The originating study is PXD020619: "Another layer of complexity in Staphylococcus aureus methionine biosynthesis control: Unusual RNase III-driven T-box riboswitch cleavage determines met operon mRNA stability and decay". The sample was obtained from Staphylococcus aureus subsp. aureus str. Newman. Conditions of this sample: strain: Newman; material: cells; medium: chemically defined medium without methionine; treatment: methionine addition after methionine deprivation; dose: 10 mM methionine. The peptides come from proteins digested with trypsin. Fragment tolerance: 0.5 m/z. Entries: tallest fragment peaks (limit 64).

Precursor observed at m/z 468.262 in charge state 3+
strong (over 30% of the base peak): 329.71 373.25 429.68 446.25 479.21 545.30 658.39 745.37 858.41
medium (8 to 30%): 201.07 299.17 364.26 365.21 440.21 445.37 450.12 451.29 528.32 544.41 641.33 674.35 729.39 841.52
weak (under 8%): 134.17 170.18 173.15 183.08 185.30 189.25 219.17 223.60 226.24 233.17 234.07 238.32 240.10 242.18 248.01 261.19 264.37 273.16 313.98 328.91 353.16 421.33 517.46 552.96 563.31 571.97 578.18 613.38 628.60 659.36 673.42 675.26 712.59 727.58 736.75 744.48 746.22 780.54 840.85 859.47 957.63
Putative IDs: {"FLGNIIAEVFNR(+10)": "near certain, 99%"}
PTMs: a heavy SILAC label on R12; Elemental formula: C59[13C]6H101N13[15N]4O17; Bonds covered: 5 of 11; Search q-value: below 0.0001; Observed mass: 1401.764 Da; Residues the ladder does not order: F1-L2, G3-I6, E8-V9, N11-R12
Fragment assignments: y3++ 223.60 | a2+ 233.17 | b2+ 261.19 | y2+ 299.17 | b6++ 329.71 | y6-H2O++ 364.26 | b7++ 365.21 | y6++ 373.25 | y7++ or b8++ 429.68 | y3+ 446.25 | b9++ 479.21 | b5-NH3+ or y4-NH3+ 528.32 | y4+ or b5+ 545.30 | b10++ 552.96 | y10++ 571.97 | b6-NH3+ 641.33 | b6+ 658.39 | b6+ isotope 659.36 | y5+ 674.35 | y5+ isotope 675.26 | b7+ 729.39 | y6+ 745.37 | y6+ isotope 746.22 | y7-NH3+ or b8-NH3+ 841.52 | y7+ or b8+ 858.41 | b9+ 957.63